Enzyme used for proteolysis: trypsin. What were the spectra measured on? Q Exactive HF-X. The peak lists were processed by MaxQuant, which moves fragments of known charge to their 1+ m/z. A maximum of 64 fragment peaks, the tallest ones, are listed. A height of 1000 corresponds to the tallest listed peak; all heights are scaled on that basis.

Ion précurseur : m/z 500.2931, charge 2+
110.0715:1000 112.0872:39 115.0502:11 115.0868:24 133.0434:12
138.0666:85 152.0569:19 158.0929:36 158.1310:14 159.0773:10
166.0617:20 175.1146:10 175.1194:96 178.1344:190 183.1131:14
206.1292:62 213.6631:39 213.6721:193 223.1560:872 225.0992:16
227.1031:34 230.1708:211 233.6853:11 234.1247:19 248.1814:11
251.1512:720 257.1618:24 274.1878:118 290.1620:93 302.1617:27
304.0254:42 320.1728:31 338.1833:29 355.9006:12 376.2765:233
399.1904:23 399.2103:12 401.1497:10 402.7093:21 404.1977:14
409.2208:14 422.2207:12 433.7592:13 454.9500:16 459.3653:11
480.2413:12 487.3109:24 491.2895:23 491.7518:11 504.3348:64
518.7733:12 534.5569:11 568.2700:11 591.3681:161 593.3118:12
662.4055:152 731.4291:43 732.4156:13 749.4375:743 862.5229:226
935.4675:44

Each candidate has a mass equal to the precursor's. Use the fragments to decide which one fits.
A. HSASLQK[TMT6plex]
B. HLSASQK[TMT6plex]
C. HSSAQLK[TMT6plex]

B; HLSASQK[TMT6plex].

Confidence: 0.99
Peak identities: 110.0715 imm H, 159.0773 internal-SA, 223.1560 a2, 230.1708 cleaved tag, 251.1512 b2, 320.1728 b3-H2O, 338.1833 b3, 376.2765 y1, 409.2208 b4, 487.3109 y2-NH3, 491.2895 parent-H2O++, 504.3348 y2, 591.3681 y3, 662.4055 y4, 731.4291 y5-H2O, 732.4156 y5-NH3, 749.4375 y5, 862.5229 y6